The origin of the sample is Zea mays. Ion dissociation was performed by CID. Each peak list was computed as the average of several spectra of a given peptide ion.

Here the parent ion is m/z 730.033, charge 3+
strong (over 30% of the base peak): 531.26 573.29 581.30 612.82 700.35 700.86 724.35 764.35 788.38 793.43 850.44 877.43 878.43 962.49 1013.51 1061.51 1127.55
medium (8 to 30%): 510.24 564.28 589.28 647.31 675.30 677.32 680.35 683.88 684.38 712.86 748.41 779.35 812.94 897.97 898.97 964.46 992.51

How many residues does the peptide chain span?
19 residues long.

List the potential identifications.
{"SWHVLGLGYNPSISMEEIR": "99%"}

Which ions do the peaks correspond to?
y5: 677.32
y6: 764.35
y7: 877.43
y8: 964.46
y9: 1061.51
y9++: 531.26
b4: 510.24
b6: 680.35
b7: 793.43
b8: 850.44
b9: 1013.51
b10: 1127.55
b10++: 564.28
b13++: 712.86
b12-H2O++: 647.31
parent-NH3+++: 724.35